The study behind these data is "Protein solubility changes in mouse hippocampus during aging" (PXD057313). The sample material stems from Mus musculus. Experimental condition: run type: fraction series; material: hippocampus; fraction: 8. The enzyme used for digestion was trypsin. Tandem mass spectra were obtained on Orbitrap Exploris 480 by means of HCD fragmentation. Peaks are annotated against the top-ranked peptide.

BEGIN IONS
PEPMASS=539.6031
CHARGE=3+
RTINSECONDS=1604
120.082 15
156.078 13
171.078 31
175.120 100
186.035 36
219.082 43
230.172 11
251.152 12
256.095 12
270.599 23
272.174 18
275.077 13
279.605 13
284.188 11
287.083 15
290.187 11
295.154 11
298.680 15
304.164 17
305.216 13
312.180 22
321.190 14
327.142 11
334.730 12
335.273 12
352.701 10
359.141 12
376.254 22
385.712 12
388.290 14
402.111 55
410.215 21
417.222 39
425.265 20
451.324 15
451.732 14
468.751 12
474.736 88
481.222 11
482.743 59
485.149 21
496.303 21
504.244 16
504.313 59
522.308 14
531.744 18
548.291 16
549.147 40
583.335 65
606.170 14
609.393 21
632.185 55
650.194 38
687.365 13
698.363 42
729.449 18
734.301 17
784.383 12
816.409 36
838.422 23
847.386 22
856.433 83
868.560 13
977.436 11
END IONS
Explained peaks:
| m/z | ion |
|---|---|
| 175.120 | y1 |
| 304.164 | y2 |
| 305.216 | whole tag |
| 321.190 | b3(2+) |
| 359.141 | y6-NH3(2+) |
| 376.254 | b1 |
| 385.712 | b4(2+) |
| 504.244 | y4 |
| 504.313 | b2 |
| 734.301 | y6 |
| 847.386 | y7 |
Candidate sequences:
- [+304.2071]-AQHELDDAEER (0.99)
Modifications: a TMTpro tag on the N-terminus
Mass error: +6.9 ppm
Intensity explained: 19%
Backbone bonds with an ion: 8 of 10
From protein: Myosin-7B (Myh7b, A2AQP0)
Neutral mass: 1615.787 Da
Order not shown by the fragments: A8-E9